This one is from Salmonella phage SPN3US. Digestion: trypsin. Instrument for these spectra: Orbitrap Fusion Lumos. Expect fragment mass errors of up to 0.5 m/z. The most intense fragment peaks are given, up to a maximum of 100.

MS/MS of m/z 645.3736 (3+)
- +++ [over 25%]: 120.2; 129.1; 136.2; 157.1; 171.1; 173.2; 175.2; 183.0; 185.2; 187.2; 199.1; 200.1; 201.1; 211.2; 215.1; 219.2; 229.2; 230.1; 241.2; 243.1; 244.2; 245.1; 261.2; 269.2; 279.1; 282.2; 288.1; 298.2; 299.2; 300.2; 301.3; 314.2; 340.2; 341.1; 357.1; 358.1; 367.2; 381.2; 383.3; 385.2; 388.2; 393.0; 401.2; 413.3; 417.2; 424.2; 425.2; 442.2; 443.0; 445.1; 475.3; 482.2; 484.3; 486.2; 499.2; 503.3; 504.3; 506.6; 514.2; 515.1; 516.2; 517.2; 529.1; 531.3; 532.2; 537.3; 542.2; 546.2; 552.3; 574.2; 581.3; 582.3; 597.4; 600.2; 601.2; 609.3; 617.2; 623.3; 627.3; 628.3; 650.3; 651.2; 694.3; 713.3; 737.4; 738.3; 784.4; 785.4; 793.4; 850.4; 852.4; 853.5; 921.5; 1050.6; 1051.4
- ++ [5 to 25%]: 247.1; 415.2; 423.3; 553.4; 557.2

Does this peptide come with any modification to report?
Yes. Reportable: carbamylation on the N-terminus.

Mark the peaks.
129.1 a1+ or y1-H2O+
136.2 imm. Y
157.1 b1+
243.1 y2-H2O+
261.2 y2+
424.2 y3+
425.2 y3+ iso1
443.0 b8++
537.3 y4+
650.3 y5+
737.4 y6+
738.3 y6+ iso1
850.4 y7+
921.5 y8+
1050.6 y9+

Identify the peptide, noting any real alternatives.
1. [Carbamyl]-LIAYPIAVEALSLIYNK [90%]

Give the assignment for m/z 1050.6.
Peak m/z 1050.6 -> y9+: the last 9 residues (EALSLIYNK), charge 1+.